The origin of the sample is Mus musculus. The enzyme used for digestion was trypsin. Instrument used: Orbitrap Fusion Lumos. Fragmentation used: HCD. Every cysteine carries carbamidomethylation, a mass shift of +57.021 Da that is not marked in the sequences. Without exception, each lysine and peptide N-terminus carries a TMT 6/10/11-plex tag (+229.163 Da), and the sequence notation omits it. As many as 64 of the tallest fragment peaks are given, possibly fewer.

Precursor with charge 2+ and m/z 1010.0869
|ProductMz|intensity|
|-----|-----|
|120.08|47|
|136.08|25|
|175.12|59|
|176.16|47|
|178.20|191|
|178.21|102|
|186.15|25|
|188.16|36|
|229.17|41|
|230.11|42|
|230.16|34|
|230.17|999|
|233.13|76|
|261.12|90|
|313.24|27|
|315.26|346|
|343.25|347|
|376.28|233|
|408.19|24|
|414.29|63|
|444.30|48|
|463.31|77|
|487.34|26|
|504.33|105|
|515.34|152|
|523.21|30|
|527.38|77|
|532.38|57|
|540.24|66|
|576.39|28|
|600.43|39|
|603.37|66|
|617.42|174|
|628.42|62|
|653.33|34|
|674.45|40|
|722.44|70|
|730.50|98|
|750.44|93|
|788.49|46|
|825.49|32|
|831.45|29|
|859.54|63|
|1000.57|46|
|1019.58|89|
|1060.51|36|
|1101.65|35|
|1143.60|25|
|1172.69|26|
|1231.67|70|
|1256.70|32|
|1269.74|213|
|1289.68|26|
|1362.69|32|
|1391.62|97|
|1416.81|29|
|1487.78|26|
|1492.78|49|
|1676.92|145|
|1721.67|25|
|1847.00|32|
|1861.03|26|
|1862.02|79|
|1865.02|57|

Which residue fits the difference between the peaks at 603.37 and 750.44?
The gap comes to 147.07. The residue that fits is phenylalanine (F), residue mass 147.07.

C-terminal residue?
That is lysine (K).

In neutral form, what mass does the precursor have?
2018.159 Da, obtained as 2 × (m/z − 1.00728).

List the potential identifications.
IPYFPANQEILQK
Confidence in the match: near certain, 99%
Other possibilities: none in contention

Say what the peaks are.
120.08 -> immonium F, 136.08 -> immonium Y, 230.17 -> tag ion, 315.26 -> a1, 343.25 -> b1, 376.28 -> y1, 408.19 -> internal PYF, 504.33 -> y2, 540.24 -> internal PANQE, 603.37 -> b3, 617.42 -> y3, 653.33 -> internal PANQEI, 722.44 -> a4, 730.50 -> y4, 750.44 -> b4, 859.54 -> y5, 1101.65 -> y7, 1143.60 -> b8-NH3, 1172.69 -> y8, 1269.74 -> y9, 1289.68 -> b9, 1416.81 -> y10, 1676.92 -> y12